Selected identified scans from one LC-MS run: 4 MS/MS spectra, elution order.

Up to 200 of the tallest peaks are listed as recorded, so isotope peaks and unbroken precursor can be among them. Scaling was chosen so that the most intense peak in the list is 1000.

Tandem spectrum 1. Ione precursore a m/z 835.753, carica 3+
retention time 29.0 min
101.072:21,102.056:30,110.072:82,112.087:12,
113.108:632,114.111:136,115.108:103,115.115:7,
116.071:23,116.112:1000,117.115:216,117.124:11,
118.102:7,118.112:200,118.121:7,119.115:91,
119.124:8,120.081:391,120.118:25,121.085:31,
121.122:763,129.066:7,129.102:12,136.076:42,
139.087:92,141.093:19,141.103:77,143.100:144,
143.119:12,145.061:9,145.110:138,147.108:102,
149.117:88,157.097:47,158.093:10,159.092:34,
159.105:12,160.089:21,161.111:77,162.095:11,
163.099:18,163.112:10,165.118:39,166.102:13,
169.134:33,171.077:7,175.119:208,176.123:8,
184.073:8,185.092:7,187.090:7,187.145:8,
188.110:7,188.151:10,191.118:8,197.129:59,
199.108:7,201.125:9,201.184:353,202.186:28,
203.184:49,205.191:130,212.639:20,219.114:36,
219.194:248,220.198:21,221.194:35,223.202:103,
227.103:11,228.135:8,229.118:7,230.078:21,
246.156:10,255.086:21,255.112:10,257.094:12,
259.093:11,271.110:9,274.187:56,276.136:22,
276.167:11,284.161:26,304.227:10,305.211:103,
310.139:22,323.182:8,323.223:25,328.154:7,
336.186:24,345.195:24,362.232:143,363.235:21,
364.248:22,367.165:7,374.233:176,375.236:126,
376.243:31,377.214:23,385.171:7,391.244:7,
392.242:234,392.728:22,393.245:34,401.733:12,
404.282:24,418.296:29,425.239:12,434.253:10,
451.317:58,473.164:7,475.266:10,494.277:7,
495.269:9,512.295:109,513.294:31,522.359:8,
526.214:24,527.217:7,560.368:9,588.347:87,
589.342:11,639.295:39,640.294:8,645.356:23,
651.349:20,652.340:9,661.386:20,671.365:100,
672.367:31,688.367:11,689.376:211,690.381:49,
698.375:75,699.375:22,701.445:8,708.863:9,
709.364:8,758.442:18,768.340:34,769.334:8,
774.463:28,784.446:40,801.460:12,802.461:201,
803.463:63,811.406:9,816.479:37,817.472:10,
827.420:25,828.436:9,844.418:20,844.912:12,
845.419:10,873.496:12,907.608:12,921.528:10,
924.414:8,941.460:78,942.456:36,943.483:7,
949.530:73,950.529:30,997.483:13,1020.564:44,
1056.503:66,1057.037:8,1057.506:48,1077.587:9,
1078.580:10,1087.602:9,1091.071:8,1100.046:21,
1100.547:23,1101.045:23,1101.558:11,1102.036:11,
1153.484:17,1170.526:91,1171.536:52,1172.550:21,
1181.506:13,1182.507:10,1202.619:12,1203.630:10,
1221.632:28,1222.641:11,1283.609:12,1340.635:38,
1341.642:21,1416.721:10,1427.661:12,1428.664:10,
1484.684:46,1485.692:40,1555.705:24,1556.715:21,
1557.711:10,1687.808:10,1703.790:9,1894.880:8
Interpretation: (+304.21)-GPETIFAGSGLNDNEWHTVR with an M+1 precursor (0.99)
Calculated mass: 2503.2399 Da
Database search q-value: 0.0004
Residues the ladder does not order: P2-T4, N12-D13, H17-T18
Annotation: 175.12: y_1, 274.19: y_2, 512.30: y_4, 698.38: y_5, 827.42: y_6, 941.46: y_7, 1170.53: y_9, 1283.61: y_10, 1340.64: y_11, 1427.66: y_12, 1484.68: y_13, 1555.71: y_14, 362.23: b_1, 689.38: b_4, 802.46: b_5, 949.53: b_6, 1020.56: b_7, 1077.59: b_8, 1221.63: b_10, 158.09: y_1-NH3, 494.28: y_4-H2O, 495.27: y_4-NH3, 671.37: b_4-H2O, 784.45: b_5-H2O, 661.39: a_4, 774.46: a_5, 921.53: a_6, 276.14: internal FAG, 473.16: internal NDNE, 102.06: imm. E, 110.07: imm. H, 112.09: imm. R-NH3, 159.09: imm. W, 305.21: whole tag, 113.11: reporter, 114.11: reporter, 115.11: reporter, 115.12: reporter, 116.11: reporter, 117.12: reporter, 118.10: reporter, 118.11: reporter, 118.12: reporter, 119.12: reporter, 120.12: reporter, 121.12: reporter, 176.12: y_1 isotope, 363.24: b_1 isotope, 513.29: y_4 isotope, 672.37: b_4-H2O isotope, 690.38: b_4 isotope, 699.38: y_5 isotope, 803.46: b_5 isotope, 942.46: y_7 isotope, 950.53: b_6 isotope, 1171.54: y_9 isotope, 1222.64: b_10 isotope, 1341.64: y_11 isotope, 1428.66: y_12 isotope, 1485.69: y_13 isotope, 1556.72: y_14 isotope, 1557.71: y_14 2nd isotope

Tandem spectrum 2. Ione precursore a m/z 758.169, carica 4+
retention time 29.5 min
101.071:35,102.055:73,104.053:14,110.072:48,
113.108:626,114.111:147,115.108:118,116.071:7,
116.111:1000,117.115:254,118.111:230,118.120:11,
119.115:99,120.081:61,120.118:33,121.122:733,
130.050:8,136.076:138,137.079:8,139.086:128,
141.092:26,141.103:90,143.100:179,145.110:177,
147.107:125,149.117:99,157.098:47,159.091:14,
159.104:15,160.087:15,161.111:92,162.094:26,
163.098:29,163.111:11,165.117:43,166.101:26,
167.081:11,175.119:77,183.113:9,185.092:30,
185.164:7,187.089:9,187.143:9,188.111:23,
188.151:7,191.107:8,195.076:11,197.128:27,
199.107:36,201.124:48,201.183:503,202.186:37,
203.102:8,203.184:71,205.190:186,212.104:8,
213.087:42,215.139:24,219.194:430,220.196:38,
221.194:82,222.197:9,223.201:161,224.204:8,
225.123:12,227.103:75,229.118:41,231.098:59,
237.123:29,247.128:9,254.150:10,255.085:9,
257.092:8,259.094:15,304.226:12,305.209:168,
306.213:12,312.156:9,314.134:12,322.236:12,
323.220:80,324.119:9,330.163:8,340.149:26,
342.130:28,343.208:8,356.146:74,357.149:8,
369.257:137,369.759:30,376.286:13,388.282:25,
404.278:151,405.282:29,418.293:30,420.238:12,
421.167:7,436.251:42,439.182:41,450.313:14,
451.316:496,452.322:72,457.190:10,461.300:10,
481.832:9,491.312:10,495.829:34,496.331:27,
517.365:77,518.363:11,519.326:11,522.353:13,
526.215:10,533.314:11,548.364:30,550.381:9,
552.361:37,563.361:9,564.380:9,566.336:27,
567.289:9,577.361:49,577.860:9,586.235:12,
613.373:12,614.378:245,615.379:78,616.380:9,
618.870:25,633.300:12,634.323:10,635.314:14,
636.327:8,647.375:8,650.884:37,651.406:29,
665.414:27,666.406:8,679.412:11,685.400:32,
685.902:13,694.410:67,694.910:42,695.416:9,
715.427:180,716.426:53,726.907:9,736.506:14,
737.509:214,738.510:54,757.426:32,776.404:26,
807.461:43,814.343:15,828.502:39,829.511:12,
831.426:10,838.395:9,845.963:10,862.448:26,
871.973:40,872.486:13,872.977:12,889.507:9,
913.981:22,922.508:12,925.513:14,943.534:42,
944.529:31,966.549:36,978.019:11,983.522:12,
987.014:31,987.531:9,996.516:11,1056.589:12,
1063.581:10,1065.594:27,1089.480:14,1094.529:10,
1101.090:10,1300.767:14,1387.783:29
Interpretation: (+304.21)-K(+304.21)PGVYFSPEETELDLTYK(+304.21) with an M+1 precursor (0.99)
Calculated mass: 3027.6573 Da
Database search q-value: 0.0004
Residues the ladder does not order: P2-V4, P8-E9
Annotation: 451.32: y_1, 614.38: y_2, 715.43: y_3, 828.50: y_4, 943.53: y_5, 737.51: b_1, 369.26: b_1++, 495.83: b_4++, 577.36: b_5++, 1300.77: b_6, 694.41: b_7++, 807.46: b_9++, 871.97: b_10++, 922.51: b_11++, 987.01: b_12++, 1101.09: b_14++, 925.51: y_5-H2O, 685.40: b_7-H2O++, 913.98: b_11-NH3++, 978.02: b_12-H2O++, 254.15: internal PGV, 312.16: internal DLT-H2O, 314.13: internal SPE, 330.16: internal DLT, 356.15: internal PEE, 457.19: internal PEET, 586.24: internal PEETE, 102.06: imm. E, 136.08: imm. Y, 305.21: whole tag, 113.11: reporter, 114.11: reporter, 115.11: reporter, 116.11: reporter, 117.12: reporter, 118.11: reporter, 118.12: reporter, 119.12: reporter, 120.12: reporter, 121.12: reporter, 137.08: imm. Y isotope, 306.21: whole tag isotope, 357.15: internal PEE isotope, 369.76: b_1++ isotope, 452.32: y_1 isotope, 496.33: b_4++ isotope, 577.86: b_5++ isotope, 615.38: y_2 isotope, 616.38: y_2 2nd isotope, 685.90: b_7-H2O++ isotope, 694.91: b_7++ isotope, 695.42: b_7++ 2nd isotope, 716.43: y_3 isotope, 738.51: b_1 isotope, 829.51: y_4 isotope, 944.53: y_5 isotope

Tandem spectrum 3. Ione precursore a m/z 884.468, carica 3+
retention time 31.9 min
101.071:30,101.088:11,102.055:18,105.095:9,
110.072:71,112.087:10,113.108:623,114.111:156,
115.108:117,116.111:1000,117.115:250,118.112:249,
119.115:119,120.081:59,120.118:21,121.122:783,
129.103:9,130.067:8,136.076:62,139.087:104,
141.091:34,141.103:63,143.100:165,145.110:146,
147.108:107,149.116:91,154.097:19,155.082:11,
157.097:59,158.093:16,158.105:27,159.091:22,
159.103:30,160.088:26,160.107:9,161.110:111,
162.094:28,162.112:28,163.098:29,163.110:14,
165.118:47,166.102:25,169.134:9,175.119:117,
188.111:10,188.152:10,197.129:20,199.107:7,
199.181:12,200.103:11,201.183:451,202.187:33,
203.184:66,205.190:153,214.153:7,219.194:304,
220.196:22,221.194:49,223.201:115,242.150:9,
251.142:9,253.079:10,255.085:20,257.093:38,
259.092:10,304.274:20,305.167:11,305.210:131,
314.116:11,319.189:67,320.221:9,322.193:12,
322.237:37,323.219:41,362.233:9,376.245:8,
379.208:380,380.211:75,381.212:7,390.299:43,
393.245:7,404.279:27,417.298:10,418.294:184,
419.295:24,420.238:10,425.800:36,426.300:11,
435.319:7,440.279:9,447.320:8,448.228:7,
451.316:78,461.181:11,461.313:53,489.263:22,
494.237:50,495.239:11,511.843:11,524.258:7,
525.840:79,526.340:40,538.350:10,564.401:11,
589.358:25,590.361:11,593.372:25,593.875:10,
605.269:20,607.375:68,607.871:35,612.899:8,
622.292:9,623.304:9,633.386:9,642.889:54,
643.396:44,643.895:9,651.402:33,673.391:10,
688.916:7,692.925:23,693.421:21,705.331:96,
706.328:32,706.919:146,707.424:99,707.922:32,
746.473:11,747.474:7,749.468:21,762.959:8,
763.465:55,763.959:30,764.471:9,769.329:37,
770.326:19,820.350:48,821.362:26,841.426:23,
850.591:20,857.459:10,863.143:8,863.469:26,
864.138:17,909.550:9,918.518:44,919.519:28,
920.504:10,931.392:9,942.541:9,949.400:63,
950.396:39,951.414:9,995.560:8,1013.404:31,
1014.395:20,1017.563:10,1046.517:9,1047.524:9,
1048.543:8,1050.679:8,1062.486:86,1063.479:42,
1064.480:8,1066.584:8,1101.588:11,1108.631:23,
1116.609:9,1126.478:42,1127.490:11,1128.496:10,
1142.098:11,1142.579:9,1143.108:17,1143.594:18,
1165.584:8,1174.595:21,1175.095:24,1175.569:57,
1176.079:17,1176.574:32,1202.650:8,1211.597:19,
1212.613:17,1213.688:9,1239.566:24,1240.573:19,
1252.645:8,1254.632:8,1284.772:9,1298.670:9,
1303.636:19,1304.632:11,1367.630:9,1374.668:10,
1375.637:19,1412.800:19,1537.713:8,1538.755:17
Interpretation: (+304.21)-IK(+304.21)AEYAQLLEDM(+15.99)QN(+0.98)GFR (0.99)
Calculated mass: 2650.3886 Da
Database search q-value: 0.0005
Residues the ladder does not order: E10-D11
Annotation: 175.12: y_1, 322.19: y_2, 379.21: y_3, 494.24: y_4, 622.29: y_5, 769.33: y_6, 1013.40: y_8, 1126.48: y_9, 1239.57: y_10, 1367.63: y_11, 418.29: b_1, 850.59: b_2, 425.80: b_2++, 461.31: b_3++, 1050.68: b_4, 525.84: b_4++, 607.38: b_5++, 1284.77: b_6, 642.89: b_6++, 706.92: b_7++, 763.47: b_8++, 158.09: y_1-NH3, 605.27: y_5-NH3, 705.33: y_6-CH4SO, 949.40: y_8-CH4SO, 1062.49: y_9-CH4SO, 1175.57: y_10-CH4SO, 1374.67: y_12-CH4SO, 390.30: a_1, 633.39: internal K(+304.21)AE, 101.07: imm. Q, 102.06: imm. E, 112.09: imm. R-NH3, 136.08: imm. Y, 305.21: whole tag, 113.11: reporter, 114.11: reporter, 115.11: reporter, 116.11: reporter, 117.12: reporter, 118.11: reporter, 119.12: reporter, 120.12: reporter, 121.12: reporter, 380.21: y_3 isotope, 381.21: y_3 2nd isotope, 419.30: b_1 isotope, 426.30: b_2++ isotope, 495.24: y_4 isotope, 526.34: b_4++ isotope, 706.33: y_6-CH4SO isotope, 707.42: b_7++ isotope, 707.92: b_7++ 2nd isotope, 770.33: y_6 isotope, 950.40: y_8-CH4SO isotope, 1127.49: y_9 isotope, 1128.50: y_9 2nd isotope, 1176.57: y_10-CH4SO isotope, 1240.57: y_10 isotope

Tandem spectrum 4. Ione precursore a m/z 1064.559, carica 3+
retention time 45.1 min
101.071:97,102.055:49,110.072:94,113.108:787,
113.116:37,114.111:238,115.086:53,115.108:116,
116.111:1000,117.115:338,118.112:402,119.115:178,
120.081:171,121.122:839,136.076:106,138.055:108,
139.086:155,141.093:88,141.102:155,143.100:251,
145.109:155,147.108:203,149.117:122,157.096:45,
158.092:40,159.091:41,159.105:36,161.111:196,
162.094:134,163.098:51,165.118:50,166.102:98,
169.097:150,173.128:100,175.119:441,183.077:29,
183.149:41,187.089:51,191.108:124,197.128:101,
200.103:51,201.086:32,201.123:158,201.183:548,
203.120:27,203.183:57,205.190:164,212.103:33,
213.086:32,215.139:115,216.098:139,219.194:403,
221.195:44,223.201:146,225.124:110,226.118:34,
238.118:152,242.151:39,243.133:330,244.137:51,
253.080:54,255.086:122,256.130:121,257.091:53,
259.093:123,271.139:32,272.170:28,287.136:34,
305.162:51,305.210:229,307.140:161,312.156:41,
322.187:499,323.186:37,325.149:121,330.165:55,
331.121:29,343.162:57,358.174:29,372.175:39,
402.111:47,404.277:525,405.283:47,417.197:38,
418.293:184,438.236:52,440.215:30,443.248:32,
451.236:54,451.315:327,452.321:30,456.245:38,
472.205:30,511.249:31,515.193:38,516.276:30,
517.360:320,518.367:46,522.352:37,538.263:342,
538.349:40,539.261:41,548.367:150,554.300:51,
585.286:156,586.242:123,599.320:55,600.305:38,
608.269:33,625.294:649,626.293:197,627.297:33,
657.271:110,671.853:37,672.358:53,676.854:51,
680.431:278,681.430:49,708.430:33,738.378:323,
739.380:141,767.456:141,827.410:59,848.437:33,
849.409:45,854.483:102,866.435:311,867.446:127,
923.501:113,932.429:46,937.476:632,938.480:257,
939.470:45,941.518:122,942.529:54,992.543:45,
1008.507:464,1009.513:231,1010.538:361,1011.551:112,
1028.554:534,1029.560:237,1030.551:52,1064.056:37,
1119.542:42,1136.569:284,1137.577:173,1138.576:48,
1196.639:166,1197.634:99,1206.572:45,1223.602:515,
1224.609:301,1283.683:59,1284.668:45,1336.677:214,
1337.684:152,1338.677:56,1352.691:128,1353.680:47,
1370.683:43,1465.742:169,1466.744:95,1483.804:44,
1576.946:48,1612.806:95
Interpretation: (+304.21)-VLYSSSSPASSLELELSQAAQISSEFR with an M+1 precursor (0.99)
Calculated mass: 3189.6348 Da
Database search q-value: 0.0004
Residues the ladder does not order: P8-A9
Annotation: 175.12: y_1, 322.19: y_2, 451.24: y_3, 226.12: y_3++, 538.26: y_4, 625.29: y_5, 738.38: y_6, 866.44: y_7, 937.48: y_8, 1008.51: y_9, 1136.57: y_10, 1223.60: y_11, 1336.68: y_12, 1465.74: y_13, 404.28: b_1, 517.36: b_2, 680.43: b_3, 767.46: b_4, 854.48: b_5, 941.52: b_6, 1028.55: b_7, 1196.64: b_9, 1283.68: b_10, 1370.68: b_11, 1483.80: b_12, 1612.81: b_13, 158.09: y_1-NH3, 305.16: y_2-NH3, 608.27: y_5-NH3, 848.44: y_7-H2O, 849.41: y_7-NH3, 1119.54: y_10-NH3, 1206.57: y_11-NH3, 923.50: b_6-H2O, 1010.54: b_7-H2O, 1352.69: b_11-H2O, 141.10: internal PA-CO, 169.10: internal PA, 173.13: internal SL-CO, 200.10: internal QA, 201.12: internal SL, 215.14: internal LE-CO, 216.10: internal SQ, 225.12: internal LE-H2O, 238.12: internal SPA-H2O, 242.15: internal QI, 243.13: internal LE, 256.13: internal SPA, 271.14: internal QAA, 287.14: internal SQA, 312.16: internal SLE-H2O, 330.17: internal SLE, 343.16: internal SSPA, 358.17: internal SQAA, 372.18: internal ELE, 417.20: internal SSLE, 443.25: internal SLEL, 456.25: internal PASSL, 585.29: internal PASSLE, 101.07: imm. Q, 102.06: imm. E, 136.08: imm. Y, 305.21: whole tag, 113.11: reporter, 113.12: reporter, 114.11: reporter, 115.11: reporter, 116.11: reporter, 117.12: reporter, 118.11: reporter, 119.12: reporter, 121.12: reporter, 244.14: internal LE isotope, 405.28: b_1 isotope, 518.37: b_2 isotope, 626.29: y_5 isotope, 627.30: y_5 2nd isotope, 681.43: b_3 isotope, 739.38: y_6 isotope, 867.45: y_7 isotope, 938.48: y_8 isotope, 942.53: b_6 isotope, 1009.51: y_9 isotope, 1011.55: b_7-H2O isotope, 1029.56: b_7 isotope, 1137.58: y_10 isotope, 1138.58: y_10 2nd isotope, 1197.63: b_9 isotope, 1224.61: y_11 isotope, 1337.68: y_12 isotope, 1338.68: y_12 2nd isotope, 1466.74: y_13 isotope

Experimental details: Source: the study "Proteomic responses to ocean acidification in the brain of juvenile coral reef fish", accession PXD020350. Origin (species): Acanthochromis polyacanthus. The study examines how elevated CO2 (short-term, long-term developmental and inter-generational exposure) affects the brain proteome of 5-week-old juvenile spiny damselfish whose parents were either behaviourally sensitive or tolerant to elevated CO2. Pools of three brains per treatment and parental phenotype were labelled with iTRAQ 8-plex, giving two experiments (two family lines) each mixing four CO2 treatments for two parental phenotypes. Digestion of the proteins employed trypsin. What were the spectra measured on? Q Exactive HF.